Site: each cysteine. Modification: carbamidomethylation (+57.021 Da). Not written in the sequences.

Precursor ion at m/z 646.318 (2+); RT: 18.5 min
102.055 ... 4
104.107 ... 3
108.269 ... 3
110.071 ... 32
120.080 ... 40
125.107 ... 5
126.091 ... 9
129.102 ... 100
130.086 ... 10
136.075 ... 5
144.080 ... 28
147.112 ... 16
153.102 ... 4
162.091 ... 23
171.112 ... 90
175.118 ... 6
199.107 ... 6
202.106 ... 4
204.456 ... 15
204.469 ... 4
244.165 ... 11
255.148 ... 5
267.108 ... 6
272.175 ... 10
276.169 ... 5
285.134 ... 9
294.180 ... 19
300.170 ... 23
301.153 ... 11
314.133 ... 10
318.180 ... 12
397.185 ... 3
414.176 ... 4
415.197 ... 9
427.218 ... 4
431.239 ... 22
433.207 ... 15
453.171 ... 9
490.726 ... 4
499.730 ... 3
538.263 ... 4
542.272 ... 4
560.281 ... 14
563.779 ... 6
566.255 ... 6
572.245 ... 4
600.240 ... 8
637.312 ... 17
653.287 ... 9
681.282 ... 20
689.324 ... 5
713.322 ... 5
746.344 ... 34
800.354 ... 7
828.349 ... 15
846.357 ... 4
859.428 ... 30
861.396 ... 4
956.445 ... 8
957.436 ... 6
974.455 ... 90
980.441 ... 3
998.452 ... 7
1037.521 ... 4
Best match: FK[Acetyl]DLGEEHFK (prob. 75%) or [Acetyl]-FKDLGEEHFK (prob. 20%)
The fragments leave the site open.
Source protein: Albumin (ALB, P02769)
Taxon: Bos taurus
Identified fragments (best match): imm. E at 102.055, imm. H at 110.071, imm. F at 120.080, imm. K(ac)-NH3 at 126.091, y1-H2O at 129.102, y1-NH3 at 130.086, y1 at 147.112, int. LG at 171.112, int. EH at 267.108, y2-H2O at 276.169, int. HF at 285.134, y2 at 294.180, b2-H2O at 300.170, b2-NH3 at 301.153, b2 at 318.180, int. EHF at 414.176, b3-H2O at 415.197, y3 at 431.239, b3 at 433.207, int. GEEH at 453.171, b8-H2O++ at 490.726, b8++ at 499.730, y4-H2O at 542.272, y4 at 560.281, y9-H2O++ at 563.779, prec-H2O++ at 637.312, y5 at 689.324, y6 at 746.344, y7 at 859.428, b7 at 861.396, y8-H2O at 956.445, y8-NH3 at 957.436, y8 at 974.455, b8-H2O at 980.441, b8 at 998.452

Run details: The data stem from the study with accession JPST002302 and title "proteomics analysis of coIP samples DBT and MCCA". The sample analysed here came from Mus musculus. Recorded for this sample: treatment: anti-DBT antibody pull-down. The protease here was trypsin. Instrument: Q Exactive; fragmentation: HCD.